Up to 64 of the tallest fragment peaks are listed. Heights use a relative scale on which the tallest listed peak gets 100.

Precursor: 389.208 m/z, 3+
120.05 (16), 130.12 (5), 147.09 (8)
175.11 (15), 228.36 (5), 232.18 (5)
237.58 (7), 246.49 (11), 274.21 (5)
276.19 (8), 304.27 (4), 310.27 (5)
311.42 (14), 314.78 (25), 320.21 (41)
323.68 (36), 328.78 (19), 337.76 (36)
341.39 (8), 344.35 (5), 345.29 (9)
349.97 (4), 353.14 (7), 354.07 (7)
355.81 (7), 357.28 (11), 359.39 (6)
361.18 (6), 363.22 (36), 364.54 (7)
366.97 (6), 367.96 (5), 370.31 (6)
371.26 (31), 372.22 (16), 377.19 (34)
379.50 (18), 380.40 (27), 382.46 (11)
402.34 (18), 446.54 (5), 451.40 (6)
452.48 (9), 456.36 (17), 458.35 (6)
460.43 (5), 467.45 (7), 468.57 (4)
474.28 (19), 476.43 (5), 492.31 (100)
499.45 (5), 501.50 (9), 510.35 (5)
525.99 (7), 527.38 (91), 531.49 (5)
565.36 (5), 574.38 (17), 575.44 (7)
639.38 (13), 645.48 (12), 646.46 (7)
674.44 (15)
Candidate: KVLDAFESEK [secure]
Observed mass: 1164.602 Da
Order taken from the database: K1-V2
Matched peaks:
147.09	y1
276.19	y2
363.22	y3
492.31	y4
639.38	y5
320.21	y5++
355.81	y6++
228.36	b2
341.39	b3
456.36	b4
527.38	b5
674.44	b6
337.76	b6++
402.34	b7++
130.12	y1-NH3
474.28	y4-H2O
328.78	b6-H2O++
501.50	b9-H2O++
120.05	immonium F

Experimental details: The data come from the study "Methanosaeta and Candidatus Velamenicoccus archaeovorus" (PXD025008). Sample details: run type: fraction series; organism: Methanosaeta and Candidatus Velamenicoccus archaeovorus (enrichment culture); material: cells; medium: methanogenic medium with limonene as carbon source; fraction: gel slice 10. Protease for the digest: trypsin. Fragmentation by CID; spectra measured on LTQ Orbitrap Velos. Fragments were measured at unit resolution, so match them within 0.5 m/z.